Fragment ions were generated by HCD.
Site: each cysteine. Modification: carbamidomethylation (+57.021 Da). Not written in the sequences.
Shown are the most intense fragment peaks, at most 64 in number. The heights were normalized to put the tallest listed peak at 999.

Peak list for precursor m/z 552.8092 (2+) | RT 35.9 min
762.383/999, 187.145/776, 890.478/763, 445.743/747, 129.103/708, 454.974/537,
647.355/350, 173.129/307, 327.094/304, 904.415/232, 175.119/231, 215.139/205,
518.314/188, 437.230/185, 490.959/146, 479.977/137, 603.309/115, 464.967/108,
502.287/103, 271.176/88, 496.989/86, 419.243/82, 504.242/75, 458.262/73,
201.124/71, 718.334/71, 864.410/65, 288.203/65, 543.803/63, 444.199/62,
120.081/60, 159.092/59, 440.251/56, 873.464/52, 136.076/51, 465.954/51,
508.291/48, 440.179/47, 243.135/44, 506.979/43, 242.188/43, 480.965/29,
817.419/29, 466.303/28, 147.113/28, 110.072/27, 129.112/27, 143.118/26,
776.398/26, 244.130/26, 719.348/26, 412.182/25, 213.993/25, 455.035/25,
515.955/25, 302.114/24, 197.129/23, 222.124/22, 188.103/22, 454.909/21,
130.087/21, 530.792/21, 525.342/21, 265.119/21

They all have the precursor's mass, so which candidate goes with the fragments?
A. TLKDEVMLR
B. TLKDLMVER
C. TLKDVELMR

A (TLKDEVMLR). Matched b and y ions per candidate: 12 for A, 8 for B and 9 for C.

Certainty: 0.99
Assignments: 129.112 is imm R, 175.119 is y1, 187.145 is a2, 197.129 is b2-H2O, 215.139 is b2, 242.188 is LK internal, 244.130 is KD internal, 271.176 is y2-NH3, 288.203 is y2, 419.243 is y3, 437.230 is y7-NH3^2, 440.251 is b4-H2O, 445.743 is y7^2, 458.262 is b4, 502.287 is y8^2, 518.314 is y4, 543.803 is prec-H2O^2, 647.355 is y5, 762.383 is y6, 817.419 is b7, 890.478 is y7